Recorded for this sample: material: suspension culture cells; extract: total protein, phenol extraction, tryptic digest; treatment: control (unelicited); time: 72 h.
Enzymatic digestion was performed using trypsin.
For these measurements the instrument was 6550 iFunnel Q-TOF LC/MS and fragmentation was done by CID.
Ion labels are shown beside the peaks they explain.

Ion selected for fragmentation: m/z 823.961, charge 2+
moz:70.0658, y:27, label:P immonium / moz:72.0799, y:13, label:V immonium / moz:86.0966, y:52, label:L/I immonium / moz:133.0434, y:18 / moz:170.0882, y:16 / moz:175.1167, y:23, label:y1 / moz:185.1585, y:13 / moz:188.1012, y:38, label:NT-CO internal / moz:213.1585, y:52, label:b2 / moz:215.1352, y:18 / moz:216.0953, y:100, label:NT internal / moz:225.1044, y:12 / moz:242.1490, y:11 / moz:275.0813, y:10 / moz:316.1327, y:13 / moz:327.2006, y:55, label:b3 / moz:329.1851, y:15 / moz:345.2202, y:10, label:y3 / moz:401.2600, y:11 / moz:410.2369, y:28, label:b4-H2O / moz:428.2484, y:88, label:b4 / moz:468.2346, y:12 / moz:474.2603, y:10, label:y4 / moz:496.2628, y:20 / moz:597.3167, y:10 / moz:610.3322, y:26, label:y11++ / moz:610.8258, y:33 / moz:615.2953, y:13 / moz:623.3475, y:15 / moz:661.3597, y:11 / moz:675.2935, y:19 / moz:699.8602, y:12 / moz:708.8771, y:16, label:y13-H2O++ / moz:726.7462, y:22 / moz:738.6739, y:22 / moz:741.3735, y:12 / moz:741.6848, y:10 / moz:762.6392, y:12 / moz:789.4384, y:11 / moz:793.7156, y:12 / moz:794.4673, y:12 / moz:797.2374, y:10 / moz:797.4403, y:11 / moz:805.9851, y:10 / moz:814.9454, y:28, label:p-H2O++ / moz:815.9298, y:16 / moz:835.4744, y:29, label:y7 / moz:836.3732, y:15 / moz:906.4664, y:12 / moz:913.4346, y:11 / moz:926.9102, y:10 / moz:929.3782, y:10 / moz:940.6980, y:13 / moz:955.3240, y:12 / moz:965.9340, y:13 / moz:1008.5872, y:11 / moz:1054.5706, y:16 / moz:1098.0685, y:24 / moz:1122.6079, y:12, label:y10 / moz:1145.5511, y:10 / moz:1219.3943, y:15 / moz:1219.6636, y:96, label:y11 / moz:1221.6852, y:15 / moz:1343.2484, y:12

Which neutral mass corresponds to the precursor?
That works out to 1645.907 Da: (m/z − 1.00728) × 2.

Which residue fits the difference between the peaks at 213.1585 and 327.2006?
Difference 114.0421, in line with asparagine (N) (residue mass 114.0429).

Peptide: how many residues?
The peptide has 15 residues.

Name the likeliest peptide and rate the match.
1. LVNTPSTVTIFEAVR, probability 99%

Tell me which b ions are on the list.
b2, b3 and b4.